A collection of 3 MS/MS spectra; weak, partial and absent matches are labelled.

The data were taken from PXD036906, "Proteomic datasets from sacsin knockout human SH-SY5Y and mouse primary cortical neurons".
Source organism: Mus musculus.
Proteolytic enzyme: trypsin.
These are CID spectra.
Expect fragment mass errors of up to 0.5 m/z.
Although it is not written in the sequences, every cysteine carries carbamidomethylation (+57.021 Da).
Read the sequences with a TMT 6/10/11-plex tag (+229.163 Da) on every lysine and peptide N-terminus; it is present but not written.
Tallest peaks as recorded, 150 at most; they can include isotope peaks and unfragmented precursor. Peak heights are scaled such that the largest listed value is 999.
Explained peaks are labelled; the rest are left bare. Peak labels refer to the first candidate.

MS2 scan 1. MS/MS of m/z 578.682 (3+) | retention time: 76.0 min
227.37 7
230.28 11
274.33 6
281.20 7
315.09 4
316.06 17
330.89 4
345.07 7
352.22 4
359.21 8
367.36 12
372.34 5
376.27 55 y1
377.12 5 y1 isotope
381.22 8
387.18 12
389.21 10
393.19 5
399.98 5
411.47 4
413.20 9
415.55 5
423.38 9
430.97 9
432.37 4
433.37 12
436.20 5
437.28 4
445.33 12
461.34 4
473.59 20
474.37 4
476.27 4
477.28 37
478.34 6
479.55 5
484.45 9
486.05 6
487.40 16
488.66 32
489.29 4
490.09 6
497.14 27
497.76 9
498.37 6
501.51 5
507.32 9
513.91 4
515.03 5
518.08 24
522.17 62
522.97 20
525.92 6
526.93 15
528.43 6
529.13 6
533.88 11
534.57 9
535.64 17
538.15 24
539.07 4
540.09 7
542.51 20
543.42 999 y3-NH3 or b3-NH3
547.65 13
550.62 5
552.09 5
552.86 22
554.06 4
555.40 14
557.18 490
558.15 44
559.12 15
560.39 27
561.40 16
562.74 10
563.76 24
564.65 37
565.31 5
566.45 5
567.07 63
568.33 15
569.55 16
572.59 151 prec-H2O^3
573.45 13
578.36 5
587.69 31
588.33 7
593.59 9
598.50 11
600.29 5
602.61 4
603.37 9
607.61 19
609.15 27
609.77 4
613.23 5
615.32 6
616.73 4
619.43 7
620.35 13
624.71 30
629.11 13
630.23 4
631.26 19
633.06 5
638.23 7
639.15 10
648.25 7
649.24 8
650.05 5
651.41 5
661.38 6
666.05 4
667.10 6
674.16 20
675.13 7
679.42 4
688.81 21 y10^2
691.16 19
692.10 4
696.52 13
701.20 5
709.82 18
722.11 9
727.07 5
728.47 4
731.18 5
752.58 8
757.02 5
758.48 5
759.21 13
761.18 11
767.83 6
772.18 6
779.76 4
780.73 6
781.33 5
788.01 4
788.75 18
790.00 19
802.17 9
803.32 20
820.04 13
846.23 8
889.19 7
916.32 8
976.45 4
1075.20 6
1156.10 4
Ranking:
* ENSIFRTPAIK (less likely, 35%)
Observed mass: 1733.024 Da

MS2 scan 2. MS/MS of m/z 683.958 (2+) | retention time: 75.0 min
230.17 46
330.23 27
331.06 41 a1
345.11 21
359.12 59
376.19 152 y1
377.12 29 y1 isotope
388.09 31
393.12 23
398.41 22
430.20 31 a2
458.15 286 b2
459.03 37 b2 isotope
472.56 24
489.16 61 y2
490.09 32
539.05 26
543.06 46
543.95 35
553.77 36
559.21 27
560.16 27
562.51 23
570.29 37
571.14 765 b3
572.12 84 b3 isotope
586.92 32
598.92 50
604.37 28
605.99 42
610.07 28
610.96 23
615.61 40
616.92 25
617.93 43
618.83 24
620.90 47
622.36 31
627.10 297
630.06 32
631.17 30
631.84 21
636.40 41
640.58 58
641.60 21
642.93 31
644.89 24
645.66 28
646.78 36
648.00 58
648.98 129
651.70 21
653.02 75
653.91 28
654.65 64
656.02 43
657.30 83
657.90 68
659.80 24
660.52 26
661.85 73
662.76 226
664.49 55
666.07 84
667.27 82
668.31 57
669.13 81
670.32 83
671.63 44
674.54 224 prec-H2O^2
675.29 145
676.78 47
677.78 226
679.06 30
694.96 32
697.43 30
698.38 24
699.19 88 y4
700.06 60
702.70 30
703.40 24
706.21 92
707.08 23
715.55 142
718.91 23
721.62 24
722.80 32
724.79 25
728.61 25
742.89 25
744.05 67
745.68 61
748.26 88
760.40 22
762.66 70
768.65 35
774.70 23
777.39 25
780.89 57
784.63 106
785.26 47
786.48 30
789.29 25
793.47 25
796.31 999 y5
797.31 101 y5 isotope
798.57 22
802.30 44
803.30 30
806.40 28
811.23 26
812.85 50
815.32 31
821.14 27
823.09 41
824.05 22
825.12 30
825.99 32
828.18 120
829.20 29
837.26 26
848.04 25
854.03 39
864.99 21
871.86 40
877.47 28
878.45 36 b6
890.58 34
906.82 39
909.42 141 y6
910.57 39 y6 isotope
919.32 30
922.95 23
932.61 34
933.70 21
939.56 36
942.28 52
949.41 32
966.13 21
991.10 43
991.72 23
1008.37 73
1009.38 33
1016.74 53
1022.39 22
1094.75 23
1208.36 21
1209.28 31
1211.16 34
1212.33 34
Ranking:
* EVLPPLLK (about even, 60%)
Observed mass: 1365.901 Da

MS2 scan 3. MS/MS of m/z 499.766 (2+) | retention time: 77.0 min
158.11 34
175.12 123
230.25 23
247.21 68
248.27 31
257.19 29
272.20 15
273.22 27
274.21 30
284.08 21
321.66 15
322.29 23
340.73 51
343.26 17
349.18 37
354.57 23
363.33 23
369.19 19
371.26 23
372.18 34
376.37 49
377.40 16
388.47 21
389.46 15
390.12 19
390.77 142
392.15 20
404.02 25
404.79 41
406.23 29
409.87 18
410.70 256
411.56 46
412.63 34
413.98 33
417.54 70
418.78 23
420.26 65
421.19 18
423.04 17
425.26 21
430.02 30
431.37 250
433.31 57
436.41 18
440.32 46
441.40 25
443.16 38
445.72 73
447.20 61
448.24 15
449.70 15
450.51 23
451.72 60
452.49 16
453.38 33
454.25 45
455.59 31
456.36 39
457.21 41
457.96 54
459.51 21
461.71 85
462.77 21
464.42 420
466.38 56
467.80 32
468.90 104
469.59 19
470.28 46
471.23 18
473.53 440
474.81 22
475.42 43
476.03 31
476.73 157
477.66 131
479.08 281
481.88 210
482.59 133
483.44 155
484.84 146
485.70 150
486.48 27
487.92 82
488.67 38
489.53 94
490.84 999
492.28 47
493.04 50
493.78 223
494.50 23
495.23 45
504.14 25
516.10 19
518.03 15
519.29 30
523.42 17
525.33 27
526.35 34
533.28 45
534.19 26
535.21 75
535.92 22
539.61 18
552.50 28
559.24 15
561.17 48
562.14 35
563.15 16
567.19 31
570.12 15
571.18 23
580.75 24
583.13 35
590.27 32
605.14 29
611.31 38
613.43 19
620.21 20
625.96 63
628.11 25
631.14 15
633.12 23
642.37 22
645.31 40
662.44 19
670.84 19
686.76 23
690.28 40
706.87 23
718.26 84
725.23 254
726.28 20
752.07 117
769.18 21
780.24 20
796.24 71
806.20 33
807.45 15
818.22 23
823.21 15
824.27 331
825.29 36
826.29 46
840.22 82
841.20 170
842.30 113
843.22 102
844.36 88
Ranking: none found
Observed mass: 997.517 Da